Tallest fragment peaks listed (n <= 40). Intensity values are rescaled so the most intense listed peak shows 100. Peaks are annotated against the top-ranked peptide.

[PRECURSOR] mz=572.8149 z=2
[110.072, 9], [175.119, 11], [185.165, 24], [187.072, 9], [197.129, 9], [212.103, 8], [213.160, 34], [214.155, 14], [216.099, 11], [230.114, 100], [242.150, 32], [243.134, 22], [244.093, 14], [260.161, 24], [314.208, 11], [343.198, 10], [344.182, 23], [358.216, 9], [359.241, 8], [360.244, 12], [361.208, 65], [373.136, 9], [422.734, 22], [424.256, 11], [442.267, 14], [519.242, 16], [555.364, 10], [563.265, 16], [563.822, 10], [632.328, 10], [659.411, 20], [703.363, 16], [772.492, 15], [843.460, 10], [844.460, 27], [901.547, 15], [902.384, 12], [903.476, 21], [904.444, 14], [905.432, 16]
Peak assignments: {"y4": 519.242, "y5 +I": 632.328, "y6 +A": 703.363, "y8 +SL": 903.476, "b2 +QI": 242.150, "b4 +SL": 442.267, "b4-H2O": 424.256, "a2": 214.155}
Candidate sequences:
1. QISLAIDQEK (0.90)
Modified residues: none; Elemental formula: C49H85N13O18; Monoisotopic mass: 1143.6136 Da; Error: +1.5 ppm; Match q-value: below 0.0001; Order not shown by the fragments: Q1-I2, S3-L4, D7-K10

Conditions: Sample: Moorella thermoacetica ATCC 39073. Sample conditions: strain: ATCC 39073. The protein sample was treated with trypsin for digestion. Recorded with HCD fragmentation (instrument: Orbitrap Fusion Lumos).